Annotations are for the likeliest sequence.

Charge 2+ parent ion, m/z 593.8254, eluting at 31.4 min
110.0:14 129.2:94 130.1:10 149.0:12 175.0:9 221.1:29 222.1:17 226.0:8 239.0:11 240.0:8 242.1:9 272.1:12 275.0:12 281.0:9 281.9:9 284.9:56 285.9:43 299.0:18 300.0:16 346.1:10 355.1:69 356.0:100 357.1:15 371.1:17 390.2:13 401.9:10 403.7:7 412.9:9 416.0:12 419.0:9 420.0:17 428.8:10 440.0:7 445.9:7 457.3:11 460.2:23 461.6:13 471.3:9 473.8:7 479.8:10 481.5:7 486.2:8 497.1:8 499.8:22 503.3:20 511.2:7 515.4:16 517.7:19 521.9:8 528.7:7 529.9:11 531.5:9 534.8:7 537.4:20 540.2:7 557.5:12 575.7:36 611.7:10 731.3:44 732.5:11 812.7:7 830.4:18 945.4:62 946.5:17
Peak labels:
275.0	y3 +GAK
346.1	y4 +A
460.2	y5 +N
731.3	y8 +GVD
830.4	y9 +V
945.4	y10 +D
537.4	y11++ +K
242.1	b2 +IK
129.2	y1-H2O or y3-H2O++
946.5	y10 isotope
Proposed sequence: IKDVGVDNAGAK
Conf.: almost certain, 99%
Close rivals: none close
Modified residues: none; Calculated monoisotopic mass: 1185.6354 Da; Error: +0.8 ppm; Intensity explained: 26%; Bonds covered: 7 of 11; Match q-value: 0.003; Taxon: Escherichia coli; Neutral mass: 1185.636 Da; Specificity: one end was not made by the enzyme

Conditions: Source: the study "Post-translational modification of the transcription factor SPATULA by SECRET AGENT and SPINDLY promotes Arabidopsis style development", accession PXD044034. This one is from Arabidopsis thaliana. Sample details: material: inflorescence. enzyme=trypsin. The instrument in this experiment was Orbitrap Fusion; ions were fragmented by HCD. Fragment tolerance: 0.5 m/z.